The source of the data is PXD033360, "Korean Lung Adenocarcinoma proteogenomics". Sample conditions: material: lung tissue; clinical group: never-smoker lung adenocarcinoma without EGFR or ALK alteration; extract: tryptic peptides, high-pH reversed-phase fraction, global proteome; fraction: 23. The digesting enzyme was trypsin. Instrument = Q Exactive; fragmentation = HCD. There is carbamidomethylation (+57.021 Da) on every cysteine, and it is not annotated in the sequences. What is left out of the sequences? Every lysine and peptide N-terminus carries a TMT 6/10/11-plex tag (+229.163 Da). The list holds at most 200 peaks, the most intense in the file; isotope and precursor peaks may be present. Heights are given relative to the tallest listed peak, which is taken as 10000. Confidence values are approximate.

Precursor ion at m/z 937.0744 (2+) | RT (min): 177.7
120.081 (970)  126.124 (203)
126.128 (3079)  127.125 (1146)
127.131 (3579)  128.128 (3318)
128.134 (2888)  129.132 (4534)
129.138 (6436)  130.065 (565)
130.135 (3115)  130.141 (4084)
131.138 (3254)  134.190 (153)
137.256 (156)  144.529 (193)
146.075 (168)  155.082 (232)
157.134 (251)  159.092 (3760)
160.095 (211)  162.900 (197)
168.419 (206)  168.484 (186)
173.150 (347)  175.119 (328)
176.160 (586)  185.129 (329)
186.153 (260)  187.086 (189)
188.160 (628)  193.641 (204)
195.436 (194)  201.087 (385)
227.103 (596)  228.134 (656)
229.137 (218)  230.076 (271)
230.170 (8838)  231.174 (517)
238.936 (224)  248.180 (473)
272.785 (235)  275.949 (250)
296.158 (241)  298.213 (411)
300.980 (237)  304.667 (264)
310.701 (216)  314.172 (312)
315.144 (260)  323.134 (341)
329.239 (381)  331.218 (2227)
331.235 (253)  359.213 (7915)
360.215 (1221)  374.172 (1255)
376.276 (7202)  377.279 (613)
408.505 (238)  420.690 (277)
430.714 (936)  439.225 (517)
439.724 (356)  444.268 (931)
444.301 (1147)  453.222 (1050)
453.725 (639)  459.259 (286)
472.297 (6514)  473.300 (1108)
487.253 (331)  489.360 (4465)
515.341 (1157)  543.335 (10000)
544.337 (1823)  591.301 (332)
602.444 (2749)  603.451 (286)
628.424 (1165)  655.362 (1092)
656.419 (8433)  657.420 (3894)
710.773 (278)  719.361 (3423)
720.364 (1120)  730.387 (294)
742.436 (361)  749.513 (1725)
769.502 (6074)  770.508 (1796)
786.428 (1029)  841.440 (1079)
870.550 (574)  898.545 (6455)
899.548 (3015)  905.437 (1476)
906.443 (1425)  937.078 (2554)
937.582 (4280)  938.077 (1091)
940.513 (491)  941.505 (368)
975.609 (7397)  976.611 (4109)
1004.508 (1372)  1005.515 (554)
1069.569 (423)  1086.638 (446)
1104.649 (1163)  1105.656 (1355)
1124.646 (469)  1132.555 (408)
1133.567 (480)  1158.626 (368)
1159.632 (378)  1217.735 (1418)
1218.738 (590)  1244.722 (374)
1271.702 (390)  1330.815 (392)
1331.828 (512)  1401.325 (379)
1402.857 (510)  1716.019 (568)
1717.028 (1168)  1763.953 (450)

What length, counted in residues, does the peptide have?
A total of 12 residues.

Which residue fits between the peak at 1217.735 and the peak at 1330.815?
A gap of 113.080 fits leucine or isoleucine (L/I), residue mass 113.084.

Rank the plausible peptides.
ELALLEPEFILK, confident

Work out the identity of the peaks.
b3: 543.335
whole tag: 230.170
b4: 656.419
b1: 359.213
y6: 975.609
y1: 376.276
b2: 472.297
b6: 898.545
tag reporter: 129.138
b5: 769.502
tag reporter: 129.132
y2: 489.360
precursor^2 isotope: 937.582
y6 isotope: 976.611
tag reporter: 130.141
b4 isotope: 657.420
tag reporter: 127.131
tag reporter: 128.128
tag reporter: 131.138
tag reporter: 130.135
tag reporter: 126.128
b6 isotope: 899.548
tag reporter: 128.134
y3: 602.444
precursor^2: 937.078
a1: 331.218
b3 isotope: 544.337
b5 isotope: 770.508
y4: 749.513
y8: 1217.735
y7 isotope: 1105.656
PEF internal: 374.172
b1 isotope: 360.215
a4: 628.424
y7: 1104.649
a3: 515.341
a2: 444.301
tag reporter: 127.125
b2 isotope: 473.300
precursor^2 2nd isotope: 938.077
immonium F: 120.081
y1 isotope: 377.279
EP internal: 227.103
y8 isotope: 1218.738
a6: 870.550
whole tag isotope: 231.174
y9 isotope: 1331.828
b8: 1124.646
y7-18: 1086.638
LAL internal: 298.213
y9: 1330.815
b9: 1271.702
PEFI internal: 487.253
LA internal: 185.129
y3 isotope: 603.451
LA-28 internal: 157.134
tag reporter: 126.124

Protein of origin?
Telomerase protein component 1 (TEP1, Q99973), residues 279 to 290.

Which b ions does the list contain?
b1, b2, b3, b4, b5, b6, b8 and b9.

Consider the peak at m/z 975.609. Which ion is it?
m/z 975.609 is due to y6, that is, the last 6 residues (PEFILK), charge 1+.

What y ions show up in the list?
y1, y2, y3, y4, y6, y7, y8 and y9.